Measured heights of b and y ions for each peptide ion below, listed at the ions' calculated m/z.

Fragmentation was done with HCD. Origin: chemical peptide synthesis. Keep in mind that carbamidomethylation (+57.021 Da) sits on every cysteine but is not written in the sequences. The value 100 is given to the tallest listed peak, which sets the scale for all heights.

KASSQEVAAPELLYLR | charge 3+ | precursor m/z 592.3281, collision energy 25
175.1190 2 y1
288.2030 2 y2
316.1559 3 b6++
339.2209 1 y5++
365.6901 11 b7++
401.2087 19 b8++
436.7273 7 b9++
451.2664 13 y3
452.2686 100 y7++
485.2536 1 b10++
487.7871 12 y8++
502.2620 1 b5
549.7749 3 b11++
564.3504 14 y4
606.3170 4 b12++
631.3046 12 b6
662.8590 1 b13++
677.4344 11 y5
730.3730 14 b7
801.4101 25 b8
806.4771 7 y6
872.4472 41 b9
903.5298 53 y7
974.5670 5 y8
1045.6040 6 y9
1098.5426 4 b11
1211.6266 1 b12

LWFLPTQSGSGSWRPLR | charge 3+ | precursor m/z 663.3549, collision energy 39
175.1190 41 y1
288.2030 4 y2
300.1707 58 b2
385.2558 16 y3
447.2391 12 b3
508.2752 4 y9++
551.7913 5 y10++
560.3231 3 b4
615.8206 6 y11++
657.3759 15 b5
666.3444 15 y12++
714.8707 100 y13++
771.4128 23 y14++
844.9470 26 y15++

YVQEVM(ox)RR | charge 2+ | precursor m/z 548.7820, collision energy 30
175.1190 100 y1
263.1390 84 b2
289.1656 34 y4++
331.2201 7 y2
391.1976 44 b3
417.7162 61 y6++
467.2504 30 y7++
520.2402 34 b4
577.3239 10 y4
619.3086 13 b5
706.3665 12 y5
834.4250 29 y6
922.4451 31 b7